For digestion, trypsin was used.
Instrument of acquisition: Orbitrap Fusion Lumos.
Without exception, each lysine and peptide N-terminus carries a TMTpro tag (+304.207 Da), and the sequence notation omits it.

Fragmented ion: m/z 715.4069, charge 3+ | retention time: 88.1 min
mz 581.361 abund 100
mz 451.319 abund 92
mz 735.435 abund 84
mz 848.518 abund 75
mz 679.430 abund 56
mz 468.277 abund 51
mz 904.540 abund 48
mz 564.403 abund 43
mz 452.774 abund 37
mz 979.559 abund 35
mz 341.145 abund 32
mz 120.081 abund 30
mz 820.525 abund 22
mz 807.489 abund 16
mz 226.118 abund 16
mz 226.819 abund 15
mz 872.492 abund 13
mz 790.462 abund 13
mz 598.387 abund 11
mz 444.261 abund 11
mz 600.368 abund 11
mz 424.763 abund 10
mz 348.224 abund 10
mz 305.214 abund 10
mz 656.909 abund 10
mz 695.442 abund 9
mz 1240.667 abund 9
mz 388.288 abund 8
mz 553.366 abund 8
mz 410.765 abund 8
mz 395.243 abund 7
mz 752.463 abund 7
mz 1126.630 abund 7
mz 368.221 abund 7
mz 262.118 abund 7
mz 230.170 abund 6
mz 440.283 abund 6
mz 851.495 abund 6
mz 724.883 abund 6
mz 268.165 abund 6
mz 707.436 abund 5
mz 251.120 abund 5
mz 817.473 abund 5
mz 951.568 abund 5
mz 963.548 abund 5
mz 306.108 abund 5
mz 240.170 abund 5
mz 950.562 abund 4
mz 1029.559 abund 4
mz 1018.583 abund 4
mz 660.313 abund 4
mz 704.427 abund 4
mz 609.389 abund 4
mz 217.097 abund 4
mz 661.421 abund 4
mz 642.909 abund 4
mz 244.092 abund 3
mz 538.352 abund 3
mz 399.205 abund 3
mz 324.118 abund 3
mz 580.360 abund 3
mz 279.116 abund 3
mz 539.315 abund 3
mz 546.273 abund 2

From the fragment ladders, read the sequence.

Precursor at m/z 715.4069 and 3+, hence neutral mass 2143.199 Da.

The y series is read from the C-terminus and starts from water plus a proton (19.018):
y1 451.319: +432.301 = K(+304.21)
y2 564.403: +113.084 = L/I
y3 679.430: +115.027 = D
y4 807.489: +128.059 = Q
y5 904.540: +97.051 = P
y6 1018.583: +114.043 = N
The whole peptide (MH+) lies 1125.62 above the last y ion, matching a gap (residues unknown)

Take a proton (1.007) as the start and read the b series from the N-terminus:
b1 468.277: +467.270 = Y with the terminal +304.21
b2 581.361: +113.084 = L/I
b4 735.435: +154.074 = maybe G + P; order not shown
b5 848.518: +113.083 = L/I
b6 979.559: +131.041 = M
b7 1126.630: +147.071 = F
b8 1240.667: +114.037 = N

From these steps alone: YL(154.074 Da)LMFNPQDLK. L = Leu or Ile.

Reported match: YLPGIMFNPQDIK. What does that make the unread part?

PG accounts for the 154.074 gap (calc. 154.074).
Its calculated mass is 2143.200 Da, and the precursor gives 2143.199.

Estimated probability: 0.99
Explained peaks:
120.08,immonium F
226.12,internal PQ
244.09,internal QD
251.12,internal MF-CO
262.12,internal FN
268.17,internal LPG
279.12,internal MF
305.21,whole tag
341.15,internal PQD
395.24,y4-H2O++
399.21,internal PGIM
440.28,a1
444.26,y5-NH3++
451.32,y1
452.77,y5++
468.28,b1
546.27,internal PGIMF
553.37,a2
564.40,y2
581.36,b2
660.31,internal PGIMFN
661.42,y3-H2O
679.43,y3
707.44,a4
735.44,b4
790.46,y4-NH3
807.49,y4
820.53,a5
848.52,b5
904.54,y5
951.57,a6
979.56,b6
1018.58,y6
1126.63,b7
1240.67,b8